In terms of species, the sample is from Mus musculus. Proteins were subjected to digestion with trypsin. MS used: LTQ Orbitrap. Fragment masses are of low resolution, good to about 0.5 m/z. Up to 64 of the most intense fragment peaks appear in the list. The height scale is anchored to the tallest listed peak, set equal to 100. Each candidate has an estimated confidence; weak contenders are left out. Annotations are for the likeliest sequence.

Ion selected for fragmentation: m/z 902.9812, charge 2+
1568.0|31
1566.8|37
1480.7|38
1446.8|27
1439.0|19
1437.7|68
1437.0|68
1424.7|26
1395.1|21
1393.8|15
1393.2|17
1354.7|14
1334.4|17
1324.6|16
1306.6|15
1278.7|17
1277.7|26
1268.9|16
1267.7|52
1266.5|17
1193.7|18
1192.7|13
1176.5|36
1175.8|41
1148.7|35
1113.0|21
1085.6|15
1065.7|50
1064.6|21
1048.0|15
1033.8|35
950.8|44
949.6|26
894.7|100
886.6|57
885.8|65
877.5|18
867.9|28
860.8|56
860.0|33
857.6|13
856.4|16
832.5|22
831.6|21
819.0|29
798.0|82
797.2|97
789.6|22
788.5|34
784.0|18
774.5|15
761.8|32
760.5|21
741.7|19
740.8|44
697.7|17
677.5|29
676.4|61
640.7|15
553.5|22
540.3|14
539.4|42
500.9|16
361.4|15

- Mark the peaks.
  y5 (539.4), y6 +H (676.4), y8 +C(+57.02)L (949.6), y9 +D (1064.6), y10 +Q (1192.7), y13^2+ +SSL (740.8), y14^2+ +I (797.2), b8 (856.4), b11 +C(+57.02)LH (1266.5), b13 +GI (1437.0), b12-NH3 (1306.6), y5 isotope (540.3), y6 isotope (677.5)

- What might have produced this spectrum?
  VLISSLQDC(+57.02)LHGIESK(+6.02) 0.99

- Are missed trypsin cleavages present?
  No site was missed.